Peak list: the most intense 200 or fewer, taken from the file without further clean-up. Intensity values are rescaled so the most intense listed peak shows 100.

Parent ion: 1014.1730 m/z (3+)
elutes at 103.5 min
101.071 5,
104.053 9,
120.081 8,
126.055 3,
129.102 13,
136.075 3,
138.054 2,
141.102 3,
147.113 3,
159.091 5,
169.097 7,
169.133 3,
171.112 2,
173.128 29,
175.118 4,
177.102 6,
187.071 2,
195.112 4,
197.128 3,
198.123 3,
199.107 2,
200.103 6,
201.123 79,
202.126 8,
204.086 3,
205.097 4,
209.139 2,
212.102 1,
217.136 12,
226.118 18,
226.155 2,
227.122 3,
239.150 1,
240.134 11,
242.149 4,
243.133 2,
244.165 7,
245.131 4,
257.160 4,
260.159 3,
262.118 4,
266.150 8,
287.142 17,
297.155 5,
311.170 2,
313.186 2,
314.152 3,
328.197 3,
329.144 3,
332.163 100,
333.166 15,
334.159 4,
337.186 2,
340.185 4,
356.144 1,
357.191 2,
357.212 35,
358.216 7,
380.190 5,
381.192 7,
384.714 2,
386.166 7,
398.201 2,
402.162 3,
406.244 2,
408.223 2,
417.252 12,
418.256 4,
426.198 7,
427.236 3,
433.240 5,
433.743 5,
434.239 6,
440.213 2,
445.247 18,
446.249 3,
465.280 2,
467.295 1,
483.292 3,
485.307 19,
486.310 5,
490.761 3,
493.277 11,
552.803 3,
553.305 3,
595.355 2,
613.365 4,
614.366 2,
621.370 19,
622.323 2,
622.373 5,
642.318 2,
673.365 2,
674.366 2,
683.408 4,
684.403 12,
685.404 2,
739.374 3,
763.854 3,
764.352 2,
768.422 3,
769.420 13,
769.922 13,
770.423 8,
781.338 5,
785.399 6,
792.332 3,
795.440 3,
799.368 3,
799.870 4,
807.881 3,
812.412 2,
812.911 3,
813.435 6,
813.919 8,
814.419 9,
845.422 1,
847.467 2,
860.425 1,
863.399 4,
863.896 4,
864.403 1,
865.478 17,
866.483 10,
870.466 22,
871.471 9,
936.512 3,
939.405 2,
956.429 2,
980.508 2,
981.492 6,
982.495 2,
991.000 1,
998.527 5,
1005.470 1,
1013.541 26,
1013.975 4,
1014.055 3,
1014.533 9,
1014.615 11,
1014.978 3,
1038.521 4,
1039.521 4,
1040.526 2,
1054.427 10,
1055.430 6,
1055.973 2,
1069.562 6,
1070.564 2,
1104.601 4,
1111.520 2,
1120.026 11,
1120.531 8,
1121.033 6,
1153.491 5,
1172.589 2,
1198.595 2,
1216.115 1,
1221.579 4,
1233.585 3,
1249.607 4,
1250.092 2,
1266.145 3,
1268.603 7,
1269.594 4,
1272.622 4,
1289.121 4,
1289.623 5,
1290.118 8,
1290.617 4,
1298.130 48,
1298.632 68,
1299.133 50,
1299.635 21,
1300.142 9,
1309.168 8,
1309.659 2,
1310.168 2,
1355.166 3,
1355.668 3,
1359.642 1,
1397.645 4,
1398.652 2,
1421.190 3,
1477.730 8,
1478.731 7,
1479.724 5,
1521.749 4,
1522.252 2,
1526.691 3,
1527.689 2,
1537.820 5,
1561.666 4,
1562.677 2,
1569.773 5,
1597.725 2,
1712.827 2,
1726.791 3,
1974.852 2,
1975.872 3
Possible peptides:
#1 TVMIPGPQLKPEEEYEEAQGEAQKPQL selected as M+1 (90%)
Modified residues: none
Molecular formula: C133H211N33O46S
Monoisotopic mass: 3038.4907 Da
Explained intensity: 57%
Bond coverage: 13 of 26
Source protein: Large ribosomal subunit protein mL45 (MRPL45, Q9BRJ2)
Residues: 279-305
Taxon: Homo sapiens
Identified fragments: 332.163 [b3], 201.123 [b2], 1298.632 [y23^2+ 13C], 1299.133 [y23^2+ 13C2], 1298.130 [y23^2+], 357.212 [y3], 173.128 [a2], 870.466 [y8], 1299.635 [y23^2+ 13C3], 621.370 [int(PGPQLK)], 485.307 [y4], 445.247 [b4], 226.118 [int(PQ)], 333.166 [b3 13C], 684.403 [y6], 217.136 [int(MI-28)], 417.252 [a4], 493.277 [int(PGPQL)], 104.053 [Imm-M], 871.471 [y8 13C], 1290.118 [y23-18^2+ 13C2], 202.126 [b2 13C], 358.216 [y3 13C], 386.166 [int(EAQG)], 981.492 [y9-17], 1069.562 [y10], 200.103 [int(AQ)], 486.310 [y4 13C], 1289.623 [y23-18^2+ 13C], 380.190 [int(PGPQ)], 998.527 [y9], 101.071 [Imm-Q], 622.373 [int(PGPQLK) 13C], 613.365 [y5], 1290.617 [y23-18^2+ 13C3], 242.149 [y2-18], 340.185 [y3-17], 1289.121 [y23-18^2+], 245.131 [int(MI)], 257.160 [int(QK)], 418.256 [a4 13C], 1249.607 [y22^2+], 260.159 [y2], 427.236 [b4-18], 227.122 [int(PQ) 13C], 446.249 [b4 13C], 329.144 [int(EAQ)], 328.197 [int(AQK)], 136.075 [Imm-Y], 490.761 [y9-18^2+], 795.440 [y7-18], 198.123 [int(PQ-28)], 314.152 [b3-18], 685.404 [y6 13C], 982.495 [y9-17 13C], 1198.595 [y11], 980.508 [y9-18], 226.155 [int(KP)], 243.133 [y2-17], 187.071 [int(GE)], 614.366 [y5 13C], 1070.564 [y10 13C], 356.144 [int(PEE)], 467.295 [y4-18]

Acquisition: The sample comes from Homo sapiens. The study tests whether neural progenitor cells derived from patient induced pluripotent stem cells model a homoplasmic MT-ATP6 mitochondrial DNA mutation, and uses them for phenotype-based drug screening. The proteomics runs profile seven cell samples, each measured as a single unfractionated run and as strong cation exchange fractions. Sample details: method: strong cation exchange fractionation; extract: strong cation exchange peptide fraction; fraction: SCX fraction 4. MS2 fragmentation method: HCD.